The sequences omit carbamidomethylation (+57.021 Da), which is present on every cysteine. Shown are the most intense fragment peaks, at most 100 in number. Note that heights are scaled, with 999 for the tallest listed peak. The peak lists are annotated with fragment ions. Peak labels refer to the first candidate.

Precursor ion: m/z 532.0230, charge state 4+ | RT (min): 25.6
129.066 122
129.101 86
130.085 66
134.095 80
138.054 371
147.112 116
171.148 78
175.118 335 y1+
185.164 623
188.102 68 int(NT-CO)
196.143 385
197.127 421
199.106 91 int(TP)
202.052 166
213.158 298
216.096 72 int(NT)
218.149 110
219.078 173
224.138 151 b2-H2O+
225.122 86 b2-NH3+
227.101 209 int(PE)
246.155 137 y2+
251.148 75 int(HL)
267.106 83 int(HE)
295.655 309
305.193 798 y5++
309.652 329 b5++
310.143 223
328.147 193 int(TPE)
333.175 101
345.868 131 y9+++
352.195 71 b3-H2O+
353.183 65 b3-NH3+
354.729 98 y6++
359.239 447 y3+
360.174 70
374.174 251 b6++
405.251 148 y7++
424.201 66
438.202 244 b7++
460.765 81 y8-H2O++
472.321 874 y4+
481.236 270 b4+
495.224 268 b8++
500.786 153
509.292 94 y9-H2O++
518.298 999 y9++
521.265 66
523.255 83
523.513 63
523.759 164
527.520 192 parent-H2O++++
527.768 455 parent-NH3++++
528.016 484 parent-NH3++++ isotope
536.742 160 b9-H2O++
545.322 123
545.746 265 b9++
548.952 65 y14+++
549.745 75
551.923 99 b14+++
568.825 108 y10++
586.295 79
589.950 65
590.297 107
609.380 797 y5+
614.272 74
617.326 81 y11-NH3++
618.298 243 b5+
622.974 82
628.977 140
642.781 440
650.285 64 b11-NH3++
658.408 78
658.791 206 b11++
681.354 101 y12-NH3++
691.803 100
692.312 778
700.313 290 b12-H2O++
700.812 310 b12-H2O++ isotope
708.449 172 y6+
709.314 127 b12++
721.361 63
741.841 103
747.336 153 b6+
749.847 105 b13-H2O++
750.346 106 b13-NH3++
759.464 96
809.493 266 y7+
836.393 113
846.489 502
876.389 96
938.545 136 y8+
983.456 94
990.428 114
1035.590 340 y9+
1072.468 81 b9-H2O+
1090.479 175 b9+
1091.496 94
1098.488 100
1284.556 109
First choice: QIQE[Dehydrated]HEQNTPETVHLIAR - likely, 65% / QIQEHE[Dehydrated]QNTPETVHLIAR - unlikely, 20%
The site of the modification is ambiguous.
Precursor neutral mass: 2124.063 Da

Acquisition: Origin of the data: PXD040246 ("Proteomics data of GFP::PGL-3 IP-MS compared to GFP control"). The sample comes from Caenorhabditis elegans. Sample conditions: material: embryos; treatment: heat stress (26 °C); extract: GFP-Trap immunoprecipitation. Digested with trypsin. Setup: Orbitrap Exploris 480, HCD.